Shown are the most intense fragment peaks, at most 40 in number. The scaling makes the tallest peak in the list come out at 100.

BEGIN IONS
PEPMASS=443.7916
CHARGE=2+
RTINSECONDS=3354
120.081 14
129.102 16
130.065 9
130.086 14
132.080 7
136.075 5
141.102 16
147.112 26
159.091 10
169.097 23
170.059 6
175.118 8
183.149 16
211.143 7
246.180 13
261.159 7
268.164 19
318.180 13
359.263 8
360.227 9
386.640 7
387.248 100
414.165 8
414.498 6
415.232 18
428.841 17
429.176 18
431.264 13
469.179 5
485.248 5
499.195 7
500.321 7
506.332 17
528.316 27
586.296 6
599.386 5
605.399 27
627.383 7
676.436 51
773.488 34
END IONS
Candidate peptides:
1. LPAVFLVK (confident)
Mods: none | Chemical formula: C45H75N9O9 | Precursor error: -0.1 ppm | Share of listed intensity explained: 80% | Bond coverage: 7 of 7 | Source protein: Thioredoxin domain-containing protein 16-like (LOC116302616, A0A6P8IN64) | Precursor neutral mass: 885.569 Da | Order not fixed by the main ion series: none
What each peak is: {"y7(2+)": 387.248, "y6": 676.436, "y7": 773.488, "b5": 528.316, "y5": 605.399, "y1": 147.112, "int. PA": 169.097, "int. PAV": 268.164, "int. PAVF": 415.232, "y4": 506.332, "a2": 183.149, "int. PA-CO": 141.102, "y1-H2O": 129.102, "immonium F": 120.081, "y1-NH3": 130.086, "int. AVFL": 431.264, "y2": 246.180, "int. AVF": 318.180, "int. VFL": 360.227, "y3": 359.263, "int. PAVFLV": 627.383, "b2": 211.143, "a5": 500.321, "int. FL": 261.159}

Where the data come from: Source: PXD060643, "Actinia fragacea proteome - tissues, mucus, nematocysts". Source species: Actinia fragacea. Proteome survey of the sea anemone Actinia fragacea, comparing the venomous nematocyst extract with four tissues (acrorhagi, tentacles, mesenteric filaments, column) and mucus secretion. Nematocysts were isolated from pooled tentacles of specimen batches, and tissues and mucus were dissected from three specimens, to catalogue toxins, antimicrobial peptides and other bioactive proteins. Sample details: material: nematocysts; extract: SDT buffer protein extract, trypsin digest. Protease: trypsin. Acquired on Q Exactive HF.